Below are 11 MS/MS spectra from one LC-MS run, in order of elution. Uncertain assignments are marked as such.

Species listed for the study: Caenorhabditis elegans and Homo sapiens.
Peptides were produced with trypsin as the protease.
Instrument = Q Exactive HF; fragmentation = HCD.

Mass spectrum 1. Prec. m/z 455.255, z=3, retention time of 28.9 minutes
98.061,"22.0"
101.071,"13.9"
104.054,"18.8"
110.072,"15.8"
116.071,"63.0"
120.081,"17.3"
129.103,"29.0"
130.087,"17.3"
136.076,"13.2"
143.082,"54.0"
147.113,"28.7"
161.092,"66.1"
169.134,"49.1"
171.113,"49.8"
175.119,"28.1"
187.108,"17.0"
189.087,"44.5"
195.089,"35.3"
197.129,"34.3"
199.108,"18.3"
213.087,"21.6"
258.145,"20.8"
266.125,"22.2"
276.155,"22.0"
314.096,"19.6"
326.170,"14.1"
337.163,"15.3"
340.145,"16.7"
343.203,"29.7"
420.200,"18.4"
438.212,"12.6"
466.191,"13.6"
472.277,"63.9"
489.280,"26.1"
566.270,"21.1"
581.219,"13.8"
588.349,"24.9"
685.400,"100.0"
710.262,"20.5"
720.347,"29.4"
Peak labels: 101.071 Imm-Q | 110.072 Imm-H | 175.119 y(1) | 195.089 b(2) | 266.125 b(3) | 337.163 b(4) | 343.203 y(5)++ | 420.200 b(5)-H2O | 438.212 b(5) | 489.280 y(3) | 566.270 b(6) | 588.349 y(4) | 685.400 y(5)
Top hit: GHAATQLPVK[Carboxymethyl]QR
Match confidence: 75%
Lower-ranked matches: something unlisted, 25%

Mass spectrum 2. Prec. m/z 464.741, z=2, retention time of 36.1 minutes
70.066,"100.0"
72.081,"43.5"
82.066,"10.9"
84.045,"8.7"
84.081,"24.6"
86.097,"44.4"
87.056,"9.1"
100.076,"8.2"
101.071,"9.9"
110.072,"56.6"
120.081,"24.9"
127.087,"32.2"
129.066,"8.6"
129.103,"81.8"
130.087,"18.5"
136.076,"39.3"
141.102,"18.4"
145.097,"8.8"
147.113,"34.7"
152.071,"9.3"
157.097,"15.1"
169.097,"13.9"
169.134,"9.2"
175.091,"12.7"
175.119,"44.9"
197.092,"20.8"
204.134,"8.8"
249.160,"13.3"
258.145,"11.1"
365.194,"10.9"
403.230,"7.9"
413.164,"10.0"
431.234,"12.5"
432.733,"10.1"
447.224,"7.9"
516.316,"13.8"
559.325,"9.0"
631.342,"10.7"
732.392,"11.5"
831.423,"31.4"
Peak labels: 70.066 Imm-P | 84.045 Imm-E-H2O | 86.097 Imm-L/I | 141.102 a(2) | 169.097 b(2) | 175.119 y(1) | 403.230 y(3) | 413.164 b(4) | 516.316 y(4) | 631.342 y(5)
Top hit: APEDLN[Deamidated]IR
Match confidence: 70%
Lower-ranked matches: something unlisted, 30%

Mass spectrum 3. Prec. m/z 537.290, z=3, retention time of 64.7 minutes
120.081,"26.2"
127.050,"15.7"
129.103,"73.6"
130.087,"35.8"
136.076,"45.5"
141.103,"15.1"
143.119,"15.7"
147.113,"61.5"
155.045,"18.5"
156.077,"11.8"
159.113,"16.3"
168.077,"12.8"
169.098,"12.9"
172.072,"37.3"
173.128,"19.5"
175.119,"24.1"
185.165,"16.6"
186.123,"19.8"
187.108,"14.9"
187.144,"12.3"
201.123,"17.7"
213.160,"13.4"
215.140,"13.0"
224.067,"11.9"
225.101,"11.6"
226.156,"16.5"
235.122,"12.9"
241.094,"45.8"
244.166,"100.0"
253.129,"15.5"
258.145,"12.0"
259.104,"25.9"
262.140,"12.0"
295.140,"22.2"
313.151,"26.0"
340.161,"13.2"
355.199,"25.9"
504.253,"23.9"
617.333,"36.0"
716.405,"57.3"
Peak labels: 129.103 y(1)-H2O | 130.087 y(1)-NH3 | 136.076 Imm-Y | 147.113 y(1) | 159.113 a(2) | 169.098 b(2)-H2O | 187.108 b(2) | 262.140 y(2)
Top hit: VSHLQAHLNLAYDK picked at isotope +1
Match confidence: 40%
Lower-ranked matches: something unlisted, 60%

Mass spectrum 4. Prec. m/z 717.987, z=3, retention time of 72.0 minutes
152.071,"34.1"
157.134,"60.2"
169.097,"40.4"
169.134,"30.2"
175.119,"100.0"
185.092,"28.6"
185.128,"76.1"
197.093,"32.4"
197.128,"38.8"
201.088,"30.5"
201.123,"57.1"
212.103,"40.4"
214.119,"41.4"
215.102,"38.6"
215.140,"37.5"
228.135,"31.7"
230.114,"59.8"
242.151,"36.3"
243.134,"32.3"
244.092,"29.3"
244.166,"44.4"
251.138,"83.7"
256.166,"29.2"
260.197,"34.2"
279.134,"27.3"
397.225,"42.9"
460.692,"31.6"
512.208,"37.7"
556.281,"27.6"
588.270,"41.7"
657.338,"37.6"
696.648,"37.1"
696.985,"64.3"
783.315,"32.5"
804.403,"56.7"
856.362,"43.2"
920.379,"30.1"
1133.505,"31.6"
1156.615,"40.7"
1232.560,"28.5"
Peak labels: none made
Top hit: no peptide assigned

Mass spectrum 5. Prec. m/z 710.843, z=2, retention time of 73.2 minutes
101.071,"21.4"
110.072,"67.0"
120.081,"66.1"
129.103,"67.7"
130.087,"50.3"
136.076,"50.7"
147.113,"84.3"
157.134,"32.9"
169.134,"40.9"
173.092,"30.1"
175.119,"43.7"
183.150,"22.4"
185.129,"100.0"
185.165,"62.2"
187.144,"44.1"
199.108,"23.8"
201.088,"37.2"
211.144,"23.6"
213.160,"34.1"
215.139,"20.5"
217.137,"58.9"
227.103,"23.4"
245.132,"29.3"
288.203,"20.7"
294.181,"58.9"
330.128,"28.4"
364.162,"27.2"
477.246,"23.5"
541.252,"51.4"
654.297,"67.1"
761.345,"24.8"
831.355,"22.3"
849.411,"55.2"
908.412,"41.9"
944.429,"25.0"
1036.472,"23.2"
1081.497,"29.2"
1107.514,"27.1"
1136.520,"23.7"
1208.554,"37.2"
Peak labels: none made
Top hit: none found

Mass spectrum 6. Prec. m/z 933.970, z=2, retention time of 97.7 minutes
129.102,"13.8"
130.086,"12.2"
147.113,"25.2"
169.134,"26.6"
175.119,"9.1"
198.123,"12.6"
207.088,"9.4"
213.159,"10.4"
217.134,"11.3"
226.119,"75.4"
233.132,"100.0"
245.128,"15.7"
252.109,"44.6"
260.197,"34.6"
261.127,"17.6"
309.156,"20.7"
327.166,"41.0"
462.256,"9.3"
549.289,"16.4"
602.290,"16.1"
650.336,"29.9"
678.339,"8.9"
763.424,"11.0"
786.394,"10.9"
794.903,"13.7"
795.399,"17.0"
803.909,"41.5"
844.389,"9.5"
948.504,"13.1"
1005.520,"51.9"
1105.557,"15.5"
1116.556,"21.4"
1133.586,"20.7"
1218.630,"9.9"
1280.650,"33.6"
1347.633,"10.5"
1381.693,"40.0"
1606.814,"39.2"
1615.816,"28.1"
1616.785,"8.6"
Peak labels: 175.119 y(1) | 252.109 b(2) | 678.339 y(11)++ | 1105.557 y(9) | 1218.630 y(10) | 1615.816 y(13)
Top hit: HNPYHLFEDETPIVR
Match confidence: 60%
Lower-ranked matches: something unlisted, 40%

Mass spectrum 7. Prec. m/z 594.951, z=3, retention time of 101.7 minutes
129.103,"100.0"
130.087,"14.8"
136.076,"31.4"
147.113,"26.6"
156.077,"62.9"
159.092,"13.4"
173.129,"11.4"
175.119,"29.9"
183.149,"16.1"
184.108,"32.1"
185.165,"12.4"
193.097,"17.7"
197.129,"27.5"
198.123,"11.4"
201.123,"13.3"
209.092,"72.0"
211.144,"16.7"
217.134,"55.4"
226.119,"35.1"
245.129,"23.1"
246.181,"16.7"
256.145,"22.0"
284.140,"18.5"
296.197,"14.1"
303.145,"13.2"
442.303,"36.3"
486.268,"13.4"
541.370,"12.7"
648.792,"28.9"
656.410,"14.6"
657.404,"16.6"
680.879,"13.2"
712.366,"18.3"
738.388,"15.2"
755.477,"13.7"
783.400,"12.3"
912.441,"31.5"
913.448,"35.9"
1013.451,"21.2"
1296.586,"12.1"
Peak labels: 156.077 y(1) | 159.092 Imm-W | 226.119 b(2)-NH3 | 303.145 y(2) | 648.792 y(11)++ | 1013.451 y(9) | 1296.586 y(11)
Top hit: NKPFPWSDGNHSLFH
Match confidence: 80%
Lower-ranked matches: something unlisted, 20%

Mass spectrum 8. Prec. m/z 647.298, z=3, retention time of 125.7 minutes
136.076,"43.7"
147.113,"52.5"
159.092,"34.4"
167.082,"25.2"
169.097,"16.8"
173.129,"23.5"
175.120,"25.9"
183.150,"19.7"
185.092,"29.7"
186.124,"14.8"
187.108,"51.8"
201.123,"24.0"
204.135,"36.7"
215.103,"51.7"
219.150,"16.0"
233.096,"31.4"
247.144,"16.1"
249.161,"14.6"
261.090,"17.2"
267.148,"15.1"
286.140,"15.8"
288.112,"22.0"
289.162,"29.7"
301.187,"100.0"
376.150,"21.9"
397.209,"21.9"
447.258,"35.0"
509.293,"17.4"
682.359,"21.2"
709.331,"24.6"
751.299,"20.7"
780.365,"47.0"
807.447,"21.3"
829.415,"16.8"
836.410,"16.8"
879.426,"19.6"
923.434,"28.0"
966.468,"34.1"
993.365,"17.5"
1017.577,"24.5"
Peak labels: 147.113 y(1) | 186.124 y(2)-H2O | 187.108 y(2)-NH3 | 204.135 y(2) | 233.096 a(2) | 261.090 b(2) | 286.140 internal ADV | 301.187 y(3) | 682.359 y(6) | 993.365 b(9)-H2O
Top hit: EMPQHDSADVFFSFPGK picked at isotope +1
Match confidence: 90%

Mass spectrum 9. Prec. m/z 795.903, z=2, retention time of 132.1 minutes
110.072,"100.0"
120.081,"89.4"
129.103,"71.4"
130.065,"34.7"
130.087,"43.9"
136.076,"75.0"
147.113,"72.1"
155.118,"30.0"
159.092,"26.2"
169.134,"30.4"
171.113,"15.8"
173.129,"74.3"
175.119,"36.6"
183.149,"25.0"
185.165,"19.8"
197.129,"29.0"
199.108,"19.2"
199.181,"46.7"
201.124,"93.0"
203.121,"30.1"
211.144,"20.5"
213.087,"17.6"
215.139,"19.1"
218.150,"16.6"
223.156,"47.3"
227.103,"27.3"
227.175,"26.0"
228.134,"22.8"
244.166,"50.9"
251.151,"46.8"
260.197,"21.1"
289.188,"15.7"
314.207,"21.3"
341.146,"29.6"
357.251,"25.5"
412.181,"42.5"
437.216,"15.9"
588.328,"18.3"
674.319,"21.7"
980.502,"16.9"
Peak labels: 110.072 Imm-H | 120.081 Imm-F | 129.103 y(1)-H2O | 130.087 y(1)-NH3 | 136.076 Imm-Y | 147.113 y(1) | 159.092 Imm-W | 223.156 a(2) | 251.151 b(2) | 260.197 y(2) | 357.251 y(3) | 437.216 b(4)
Top hit: HLADPFTW[Oxidation]SYPLK
Match confidence: 30%
Lower-ranked matches: HLADP[Oxidation]FTWSYPLK, 10%; something unlisted, 60%

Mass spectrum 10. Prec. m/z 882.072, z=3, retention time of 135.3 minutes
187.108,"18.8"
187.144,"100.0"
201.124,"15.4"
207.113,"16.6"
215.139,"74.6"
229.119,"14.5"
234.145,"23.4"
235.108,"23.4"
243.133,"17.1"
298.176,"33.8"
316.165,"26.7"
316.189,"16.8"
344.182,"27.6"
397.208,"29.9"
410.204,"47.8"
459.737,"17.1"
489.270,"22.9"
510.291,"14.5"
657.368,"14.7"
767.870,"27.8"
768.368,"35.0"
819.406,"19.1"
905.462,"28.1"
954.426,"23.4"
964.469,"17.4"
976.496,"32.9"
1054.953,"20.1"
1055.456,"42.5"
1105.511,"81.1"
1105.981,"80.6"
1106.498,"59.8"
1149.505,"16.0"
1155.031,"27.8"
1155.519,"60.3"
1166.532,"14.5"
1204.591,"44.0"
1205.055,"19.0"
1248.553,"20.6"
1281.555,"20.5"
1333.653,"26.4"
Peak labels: 207.113 a(2) | 235.108 b(2) | 316.165 b(3)-H2O | 397.208 internal LN[Deamidated]AP | 768.368 y(12)++ | 954.426 y(15)++ | 1055.456 y(17)++ | 1105.981 y(18)++ | 1155.519 y(19)++ | 1205.055 y(20)++ | 1248.553 y(21)++
Top hit: FSVVTSDEQDARDFC[Carbamidomethyl]ELN[Deamidated]APWR picked at isotope +1
Match confidence: 55%
Lower-ranked matches: FSVVTSDEQ[Deamidated]DARDFC[Carbamidomethyl]ELNAPWR picked at isotope +1, 10%; something unlisted, 35%

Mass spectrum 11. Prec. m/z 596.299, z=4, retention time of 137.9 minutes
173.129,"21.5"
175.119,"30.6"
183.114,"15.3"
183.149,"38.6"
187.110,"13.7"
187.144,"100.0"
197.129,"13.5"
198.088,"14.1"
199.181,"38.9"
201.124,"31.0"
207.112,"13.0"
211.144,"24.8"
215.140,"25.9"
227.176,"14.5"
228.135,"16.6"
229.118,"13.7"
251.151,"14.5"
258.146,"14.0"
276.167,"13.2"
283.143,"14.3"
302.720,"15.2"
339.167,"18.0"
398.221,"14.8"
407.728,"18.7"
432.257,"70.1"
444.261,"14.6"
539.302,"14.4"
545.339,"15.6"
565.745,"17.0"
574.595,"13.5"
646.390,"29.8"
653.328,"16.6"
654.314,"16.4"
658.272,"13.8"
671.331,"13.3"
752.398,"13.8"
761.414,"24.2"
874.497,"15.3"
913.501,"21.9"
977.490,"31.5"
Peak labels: 175.119 y(1) | 228.135 b(2) | 258.146 internal GVT | 276.167 y(2) | 339.167 b(3)-NH3 | 432.257 y(4) | 545.339 y(5) | 646.390 y(6) | 653.328 b(6)-H2O | 654.314 b(6)-NH3 | 671.331 b(6) | 752.398 b(7)-H2O | 761.414 y(7) | 874.497 y(8)
Top hit: QVQVDTVFAQDEM[Oxidation]IDTIGVTR picked at isotope +1
Match confidence: 90%